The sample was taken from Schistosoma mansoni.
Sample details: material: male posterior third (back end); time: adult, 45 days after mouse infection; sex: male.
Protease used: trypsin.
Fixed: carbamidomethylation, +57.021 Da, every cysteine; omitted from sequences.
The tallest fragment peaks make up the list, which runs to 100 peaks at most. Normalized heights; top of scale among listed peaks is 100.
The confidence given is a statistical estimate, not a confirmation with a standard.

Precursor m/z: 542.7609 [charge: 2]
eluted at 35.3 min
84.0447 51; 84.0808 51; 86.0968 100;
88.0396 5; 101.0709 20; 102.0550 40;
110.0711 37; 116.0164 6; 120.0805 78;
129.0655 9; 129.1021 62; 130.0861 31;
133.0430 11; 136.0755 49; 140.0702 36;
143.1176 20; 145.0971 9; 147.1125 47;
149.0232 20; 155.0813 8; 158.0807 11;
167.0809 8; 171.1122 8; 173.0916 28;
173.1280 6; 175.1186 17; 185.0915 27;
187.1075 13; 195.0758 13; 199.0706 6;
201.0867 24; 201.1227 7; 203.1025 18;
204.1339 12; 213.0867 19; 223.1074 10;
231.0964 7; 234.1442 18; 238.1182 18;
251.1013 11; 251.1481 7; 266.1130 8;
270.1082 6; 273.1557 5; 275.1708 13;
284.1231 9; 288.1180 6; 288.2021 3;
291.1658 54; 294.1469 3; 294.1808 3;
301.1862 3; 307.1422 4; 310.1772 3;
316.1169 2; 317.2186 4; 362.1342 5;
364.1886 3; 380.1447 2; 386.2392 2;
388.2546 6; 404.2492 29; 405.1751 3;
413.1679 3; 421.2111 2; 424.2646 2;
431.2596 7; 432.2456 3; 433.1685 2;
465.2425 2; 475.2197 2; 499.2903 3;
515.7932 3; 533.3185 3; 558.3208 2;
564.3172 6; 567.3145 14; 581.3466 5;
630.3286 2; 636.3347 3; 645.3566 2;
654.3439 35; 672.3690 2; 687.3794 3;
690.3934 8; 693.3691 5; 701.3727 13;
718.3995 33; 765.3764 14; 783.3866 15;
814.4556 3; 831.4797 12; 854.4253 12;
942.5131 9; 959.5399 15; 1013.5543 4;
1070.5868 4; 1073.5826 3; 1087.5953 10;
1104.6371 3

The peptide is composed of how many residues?
Peptide length = 10 residues.

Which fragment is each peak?
84.0447  immonium E-H2O
84.0808  immonium K-NH3
86.0968  immonium L/I
102.0550  a1
129.1021  y1-H2O
130.0861  y1-NH3
136.0755  immonium Y
147.1125  y1
203.1025  a2
213.0867  b2-H2O
231.0964  b2
234.1442  y2
270.1082  internal AES-H2O
273.1557  y3-H2O
284.1231  b3-H2O
288.1180  internal AES
291.1658  y3
362.1342  internal ESY-H2O
364.1886  internal SYL
380.1447  internal ESY
386.2392  y4-H2O
404.2492  y4
413.1679  b4-H2O
567.3145  y5
636.3347  y6-H2O
654.3439  y6
765.3764  y7-H2O
783.3866  y7
854.4253  y8

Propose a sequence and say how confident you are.
ETAESYLGSK (confidence 99%)